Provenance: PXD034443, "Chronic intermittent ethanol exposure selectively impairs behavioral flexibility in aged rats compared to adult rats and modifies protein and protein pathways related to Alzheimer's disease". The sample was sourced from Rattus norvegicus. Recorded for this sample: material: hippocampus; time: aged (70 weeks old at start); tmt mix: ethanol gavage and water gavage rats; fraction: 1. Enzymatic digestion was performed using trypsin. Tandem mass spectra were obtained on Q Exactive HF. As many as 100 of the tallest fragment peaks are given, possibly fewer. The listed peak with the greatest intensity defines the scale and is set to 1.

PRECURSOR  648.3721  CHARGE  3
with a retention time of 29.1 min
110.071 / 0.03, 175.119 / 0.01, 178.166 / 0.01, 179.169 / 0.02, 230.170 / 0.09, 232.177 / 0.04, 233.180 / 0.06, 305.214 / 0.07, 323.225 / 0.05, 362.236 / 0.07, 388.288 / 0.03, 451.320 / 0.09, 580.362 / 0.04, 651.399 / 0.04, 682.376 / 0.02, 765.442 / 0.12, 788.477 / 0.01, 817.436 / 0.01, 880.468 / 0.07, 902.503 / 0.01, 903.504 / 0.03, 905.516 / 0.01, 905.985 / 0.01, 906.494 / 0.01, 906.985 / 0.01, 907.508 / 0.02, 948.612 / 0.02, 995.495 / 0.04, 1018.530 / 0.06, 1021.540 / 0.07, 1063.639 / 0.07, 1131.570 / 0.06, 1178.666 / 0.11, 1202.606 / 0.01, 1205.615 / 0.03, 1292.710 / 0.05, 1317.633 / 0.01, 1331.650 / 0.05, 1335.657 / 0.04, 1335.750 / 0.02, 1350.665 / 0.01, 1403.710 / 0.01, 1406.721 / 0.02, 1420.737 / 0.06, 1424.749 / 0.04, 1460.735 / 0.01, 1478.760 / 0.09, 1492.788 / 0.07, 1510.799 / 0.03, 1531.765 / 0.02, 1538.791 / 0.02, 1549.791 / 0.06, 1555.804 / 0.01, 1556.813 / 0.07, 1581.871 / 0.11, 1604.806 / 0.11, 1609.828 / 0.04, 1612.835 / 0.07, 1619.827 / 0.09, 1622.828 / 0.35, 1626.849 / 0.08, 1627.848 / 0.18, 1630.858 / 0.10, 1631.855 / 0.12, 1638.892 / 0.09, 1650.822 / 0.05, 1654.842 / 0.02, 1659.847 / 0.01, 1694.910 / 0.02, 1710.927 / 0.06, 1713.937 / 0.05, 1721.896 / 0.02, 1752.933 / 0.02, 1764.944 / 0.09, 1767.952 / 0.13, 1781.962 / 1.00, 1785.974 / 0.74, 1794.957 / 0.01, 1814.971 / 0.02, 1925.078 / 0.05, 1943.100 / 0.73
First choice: [+304.2071]-GPGK[+304.2071]N[+0.9840]DNAEK[+304.2071]
Reliability: very likely
Modified residues: a TMTpro tag on the N-terminus, a TMTpro tag on K4, deamidation on N5 and a TMTpro tag on K10
Theoretical neutral mass: 1942.0941 Da
Explained intensity: 26%
Bonds covered: 7 of 9
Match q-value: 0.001
Neutral mass: 1942.094 Da
Residues whose order the peaks leave open: P2-K4
What each peak is:
whole tag 305.214
b1 362.236
y1 451.320
y2 580.362
y3 651.399
b8^2 682.376
y4 765.442
y5 880.468
b4 948.612
y6 995.495
b5 1063.639
b6 1178.666
b7 1292.710
b9 1492.788
y9 1581.871
p 1943.100